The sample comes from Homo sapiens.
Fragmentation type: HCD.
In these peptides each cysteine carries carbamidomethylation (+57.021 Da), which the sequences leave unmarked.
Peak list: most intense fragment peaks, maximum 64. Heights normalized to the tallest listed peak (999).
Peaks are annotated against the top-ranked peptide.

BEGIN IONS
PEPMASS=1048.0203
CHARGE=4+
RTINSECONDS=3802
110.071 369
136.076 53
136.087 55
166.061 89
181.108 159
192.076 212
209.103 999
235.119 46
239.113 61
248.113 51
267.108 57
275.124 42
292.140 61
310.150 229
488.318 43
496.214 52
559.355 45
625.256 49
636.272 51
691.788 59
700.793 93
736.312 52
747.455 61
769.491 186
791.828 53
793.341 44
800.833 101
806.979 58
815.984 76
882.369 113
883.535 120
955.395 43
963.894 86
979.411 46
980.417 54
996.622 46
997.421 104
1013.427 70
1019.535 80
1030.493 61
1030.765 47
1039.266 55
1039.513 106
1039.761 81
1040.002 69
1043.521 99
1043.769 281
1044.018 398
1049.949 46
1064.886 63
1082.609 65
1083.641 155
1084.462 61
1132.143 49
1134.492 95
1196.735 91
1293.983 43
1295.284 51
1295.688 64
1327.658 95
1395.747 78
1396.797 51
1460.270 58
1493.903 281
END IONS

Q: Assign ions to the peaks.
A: 110.071 -> Imm-H; 136.076 -> Imm-Y; 181.108 -> a2; 209.103 -> b2; 235.119 -> int. HP; 239.113 -> int. HT; 267.108 -> int. HE; 275.124 -> int. HH; 292.140 -> b3-H2O; 310.150 -> b3; 488.318 -> y4; 496.214 -> b5; 559.355 -> y5; 625.256 -> b6; 636.272 -> b12++; 691.788 -> b13-H2O++; 700.793 -> b13++; 736.312 -> b14++; 747.455 -> y14++; 769.491 -> y7; 791.828 -> b15-H2O++; 793.341 -> b8-H2O; 800.833 -> b15++; 806.979 -> y15-H2O++; 815.984 -> y15++; 882.369 -> b16++; 883.535 -> y8; 963.894 -> b17++; 979.411 -> b10-H2O; 980.417 -> b10-H2O isotope; 996.622 -> y9; 997.421 -> b10; 1013.427 -> b18++; 1043.521 -> prec-H2O++++; 1043.769 -> prec-NH3++++; 1044.018 -> prec-NH3++++ isotope; 1064.886 -> y28+++; 1082.609 -> y20++; 1083.641 -> y10; 1084.462 -> b20++; 1132.143 -> y21++; 1196.735 -> y11; 1293.983 -> y35+++; 1327.658 -> y36+++; 1493.903 -> y14

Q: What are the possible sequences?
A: AHTGEESVADHHEAEYYVAAVYEHPSILSLNPLALISR
Match confidence: near certain, 99%
Alternatives: none